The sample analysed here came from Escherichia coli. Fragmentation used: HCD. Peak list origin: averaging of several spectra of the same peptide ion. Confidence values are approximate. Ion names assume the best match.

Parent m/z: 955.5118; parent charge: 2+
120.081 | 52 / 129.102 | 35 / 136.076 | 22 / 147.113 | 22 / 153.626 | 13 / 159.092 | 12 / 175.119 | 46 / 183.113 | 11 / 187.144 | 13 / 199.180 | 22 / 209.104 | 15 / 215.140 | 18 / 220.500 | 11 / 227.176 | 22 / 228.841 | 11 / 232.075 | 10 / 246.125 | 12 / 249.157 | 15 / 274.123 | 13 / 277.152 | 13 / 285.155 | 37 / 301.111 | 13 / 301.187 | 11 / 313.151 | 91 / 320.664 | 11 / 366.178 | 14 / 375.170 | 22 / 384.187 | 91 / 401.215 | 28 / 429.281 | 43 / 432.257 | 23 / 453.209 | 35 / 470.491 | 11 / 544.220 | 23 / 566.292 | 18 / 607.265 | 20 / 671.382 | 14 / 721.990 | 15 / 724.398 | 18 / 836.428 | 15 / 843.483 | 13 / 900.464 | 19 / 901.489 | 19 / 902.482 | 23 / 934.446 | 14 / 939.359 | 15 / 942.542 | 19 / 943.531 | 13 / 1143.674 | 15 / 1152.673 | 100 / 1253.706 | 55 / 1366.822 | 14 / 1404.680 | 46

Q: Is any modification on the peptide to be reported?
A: Yes. To report: formylation on the N-terminus and carbamidomethylation on C5.

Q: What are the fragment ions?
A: 147.11 -> y1 +K, 429.28 -> y4 +PGK, 671.38 -> y6 +NQ, 942.54 -> y9 +SAL, 1152.67 -> y11 +PI, 313.15 -> b3 +(+27.99)-NGL, 384.19 -> b4 +A, 544.22 -> b5 +C(+57.02), 129.10 -> y1-18, 366.18 -> b4-18, 285.16 -> a3, 187.14 -> int(IT-28), 215.14 -> int(IT), 232.08 -> int(AC(+57.02)), 246.13 -> int(C(+57.02)I-28), 274.12 -> int(C(+57.02)I), 375.17 -> int(C(+57.02)IT), 943.53 -> y9 isotope

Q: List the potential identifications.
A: (+27.99)-NGLAC(+57.02)ITPISALNQPGKK
Match confidence: 99%
Competing matches: none

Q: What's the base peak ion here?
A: The ion y11 accounts for m/z 1152.673: the last 11 residues (PISALNQPGKK), charge 1+.

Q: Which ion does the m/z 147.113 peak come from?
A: m/z: 147.113 | Ion: y1 | Description: the last residue (K), charge 1+

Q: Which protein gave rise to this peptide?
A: Succinate dehydrogenase iron-sulfur subunit (sdhB, P07014), residues 71 to 88.

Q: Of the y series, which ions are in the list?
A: y1, y4, y6, y9 and y11.